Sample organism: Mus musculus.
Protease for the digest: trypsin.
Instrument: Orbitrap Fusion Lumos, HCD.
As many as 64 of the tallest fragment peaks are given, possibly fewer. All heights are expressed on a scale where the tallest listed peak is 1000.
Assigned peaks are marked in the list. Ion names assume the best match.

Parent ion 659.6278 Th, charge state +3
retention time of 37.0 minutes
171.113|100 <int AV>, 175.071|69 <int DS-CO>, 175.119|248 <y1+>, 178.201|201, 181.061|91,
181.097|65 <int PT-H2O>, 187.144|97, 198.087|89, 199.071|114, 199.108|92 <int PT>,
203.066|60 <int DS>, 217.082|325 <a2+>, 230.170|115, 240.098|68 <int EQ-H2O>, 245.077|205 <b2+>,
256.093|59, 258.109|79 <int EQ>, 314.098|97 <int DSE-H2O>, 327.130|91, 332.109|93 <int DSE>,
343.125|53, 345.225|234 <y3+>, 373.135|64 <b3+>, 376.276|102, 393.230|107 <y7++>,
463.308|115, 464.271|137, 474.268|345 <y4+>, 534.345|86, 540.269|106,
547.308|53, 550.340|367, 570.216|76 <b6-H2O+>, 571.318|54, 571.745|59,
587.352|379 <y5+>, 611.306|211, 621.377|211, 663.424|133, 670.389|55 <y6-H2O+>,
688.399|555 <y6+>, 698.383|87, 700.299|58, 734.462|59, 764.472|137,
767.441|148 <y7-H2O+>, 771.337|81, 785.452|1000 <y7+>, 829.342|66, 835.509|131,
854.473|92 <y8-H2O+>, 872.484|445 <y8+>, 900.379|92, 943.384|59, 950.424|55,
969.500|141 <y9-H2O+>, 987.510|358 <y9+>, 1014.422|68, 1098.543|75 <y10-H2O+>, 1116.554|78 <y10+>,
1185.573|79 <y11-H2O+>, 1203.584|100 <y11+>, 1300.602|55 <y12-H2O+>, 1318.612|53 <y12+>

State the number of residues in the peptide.
The peptide is 19 residues long.

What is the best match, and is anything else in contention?
DEQGSAADSEDSPTIEAVR
ID confidence: confident

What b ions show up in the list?
b2 and b3.

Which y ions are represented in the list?
y1, y3, y4, y5, y6, y7, y8, y9, y10, y11 and y12.

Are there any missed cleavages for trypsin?
No site was missed.

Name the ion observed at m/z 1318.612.
m/z 1318.612 is y12+: the last 12 residues (DSEDSPTIEAVR), charge 1+.